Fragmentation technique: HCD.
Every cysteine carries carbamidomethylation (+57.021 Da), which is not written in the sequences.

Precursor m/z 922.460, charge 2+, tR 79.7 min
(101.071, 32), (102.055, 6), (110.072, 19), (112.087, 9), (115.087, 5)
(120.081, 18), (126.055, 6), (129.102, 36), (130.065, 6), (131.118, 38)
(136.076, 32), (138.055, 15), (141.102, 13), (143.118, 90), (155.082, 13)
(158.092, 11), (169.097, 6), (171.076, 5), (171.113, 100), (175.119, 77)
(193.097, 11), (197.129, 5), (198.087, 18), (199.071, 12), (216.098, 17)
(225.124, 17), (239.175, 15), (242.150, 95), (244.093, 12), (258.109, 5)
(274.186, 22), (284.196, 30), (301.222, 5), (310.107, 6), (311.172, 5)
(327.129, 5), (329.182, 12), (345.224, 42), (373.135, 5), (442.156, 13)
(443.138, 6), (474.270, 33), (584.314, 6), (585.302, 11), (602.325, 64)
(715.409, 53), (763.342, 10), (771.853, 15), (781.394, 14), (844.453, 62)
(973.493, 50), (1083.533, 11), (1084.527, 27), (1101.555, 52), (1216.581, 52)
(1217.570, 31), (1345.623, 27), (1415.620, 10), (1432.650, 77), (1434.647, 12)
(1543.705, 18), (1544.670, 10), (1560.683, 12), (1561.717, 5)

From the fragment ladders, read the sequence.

The precursor ion at m/z 922.460 carries charge 2+, so its neutral mass is 1842.905 Da.

y series read C-terminus first; origin at water plus a proton (19.018):
y1 175.119: +156.101 = R
y2 274.186: +99.067 = V
y3 345.224: +71.038 = A
y4 474.270: +129.046 = E
y5 602.325: +128.055 = Q
y6 715.409: +113.084 = L/I
y7 844.453: +129.044 = E
y8 973.493: +129.040 = E
y9 1101.555: +128.062 = Q
y10 1216.581: +115.026 = D
y11 1345.623: +129.042 = E
y12 1432.650: +87.027 = S
Last y ion to whole peptide (MH+): 411.26 = a gap that this step does not resolve

Take a proton (1.007) as the start and read the b series from the N-terminus:
b2 171.113: +170.106 = possibly A + V, or G + L/I (order not shown)
b3 284.196: +113.083 = L/I

From b 284.196, y 1432.650 and the neutral mass: 128.07 = Q

So far the sequence reads <gap 170.106>LQSEDQEELQEAVR, with masses in place of the unread parts. L is written for L/I.

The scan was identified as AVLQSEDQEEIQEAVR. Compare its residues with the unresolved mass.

170.106 Da is AV, whose residues add up to 170.106.
Whole peptide: calculated 1842.896 Da, measured 1842.905.

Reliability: 0.99
Fragment annotation: {"y1": 175.119, "y2": 274.186, "y3": 345.224, "y4": 474.270, "y5": 602.325, "y6": 715.409, "y7": 844.453, "y8": 973.493, "y9": 1101.555, "y10": 1216.581, "y11": 1345.623, "y12": 1432.650, "b2": 171.113, "b3": 284.196, "y1-NH3": 158.092, "y5-H2O": 584.314, "y5-NH3": 585.302, "y9-H2O": 1083.533, "y9-NH3": 1084.527, "y12-NH3": 1415.620, "y13-H2O++": 771.853, "a2": 143.118, "int. QS-H2O": 198.087, "int. QS": 216.098, "int. LQ": 242.150, "int. DQ": 244.093, "int. QE": 258.109, "int. LQS-H2O": 311.172, "int. LQS": 329.182, "int. EDQ": 373.135, "imm Q": 101.071, "imm E": 102.055, "imm R-NH3": 112.087}